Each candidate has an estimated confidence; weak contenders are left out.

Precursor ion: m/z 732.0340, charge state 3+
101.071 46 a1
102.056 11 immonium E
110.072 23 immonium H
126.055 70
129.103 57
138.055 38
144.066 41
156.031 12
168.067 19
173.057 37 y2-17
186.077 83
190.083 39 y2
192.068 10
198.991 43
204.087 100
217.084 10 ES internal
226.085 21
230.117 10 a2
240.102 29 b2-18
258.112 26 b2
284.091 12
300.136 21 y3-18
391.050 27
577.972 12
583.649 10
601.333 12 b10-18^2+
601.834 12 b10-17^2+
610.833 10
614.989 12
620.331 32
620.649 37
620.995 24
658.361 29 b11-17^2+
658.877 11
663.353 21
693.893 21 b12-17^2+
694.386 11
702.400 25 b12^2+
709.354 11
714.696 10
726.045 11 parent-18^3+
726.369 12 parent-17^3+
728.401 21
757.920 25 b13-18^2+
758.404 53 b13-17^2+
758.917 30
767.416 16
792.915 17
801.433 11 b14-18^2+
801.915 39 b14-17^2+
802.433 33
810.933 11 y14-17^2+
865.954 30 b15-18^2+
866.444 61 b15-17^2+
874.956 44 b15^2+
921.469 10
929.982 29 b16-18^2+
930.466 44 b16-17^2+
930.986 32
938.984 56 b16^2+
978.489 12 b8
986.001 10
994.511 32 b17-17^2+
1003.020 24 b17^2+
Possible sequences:
* QEAIDRHQKLLAESEQQNG - fairly confident, 90%
Mods: none
Monoisotopic mass: 2193.0774 Da
Error: +1.3 ppm
Intensity explained: 48%
Backbone bonds with an ion: 6 of 18
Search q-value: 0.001
From protein: ATP synthase F1 subunit epsilon (LOC103517300, A0A1S3DF84)
Species: Diaphorina citri

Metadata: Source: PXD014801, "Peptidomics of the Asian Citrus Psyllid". The sample was obtained from Diaphorina citri. The workflow contained no protease digestion step. Acquired on Orbitrap Fusion Lumos.